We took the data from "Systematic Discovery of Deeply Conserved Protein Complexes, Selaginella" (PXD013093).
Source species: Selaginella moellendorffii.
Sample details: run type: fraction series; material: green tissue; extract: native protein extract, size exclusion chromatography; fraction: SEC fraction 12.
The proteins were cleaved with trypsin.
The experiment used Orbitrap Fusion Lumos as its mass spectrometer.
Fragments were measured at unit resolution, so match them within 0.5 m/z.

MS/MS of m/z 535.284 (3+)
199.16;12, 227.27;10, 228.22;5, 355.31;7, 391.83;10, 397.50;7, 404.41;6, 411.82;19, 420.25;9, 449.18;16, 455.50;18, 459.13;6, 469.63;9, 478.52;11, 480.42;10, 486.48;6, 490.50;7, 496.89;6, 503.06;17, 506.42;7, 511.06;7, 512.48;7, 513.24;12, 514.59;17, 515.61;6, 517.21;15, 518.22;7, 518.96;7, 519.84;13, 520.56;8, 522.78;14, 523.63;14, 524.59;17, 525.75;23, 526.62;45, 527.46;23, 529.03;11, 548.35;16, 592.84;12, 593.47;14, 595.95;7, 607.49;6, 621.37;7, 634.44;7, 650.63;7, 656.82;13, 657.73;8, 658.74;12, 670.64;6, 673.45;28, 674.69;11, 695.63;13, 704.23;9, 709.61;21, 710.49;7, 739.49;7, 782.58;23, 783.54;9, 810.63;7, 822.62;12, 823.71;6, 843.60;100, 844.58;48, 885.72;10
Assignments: {"b7 2+": 355.31, "y6 2+": 391.83, "b8 2+": 411.82, "y3": 420.25, "b9 2+": 455.50, "b10 2+": 529.03, "y4": 548.35, "b12 2+": 658.74, "y5 or y12 2+": 695.63, "b7": 709.61, "b7 isotope": 710.49, "y6": 782.58, "y6 isotope": 783.54, "b8": 822.62, "b8 isotope": 823.71}
Top hit: VDRPAGIISFQMNR, 0.99
Mods: none | Formula: C69H114N22O20S | Share of listed intensity explained: 22% | Cleavages seen: 6 of 13 | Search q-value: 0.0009 | Residues the ladder does not order: V1-I7, N13-R14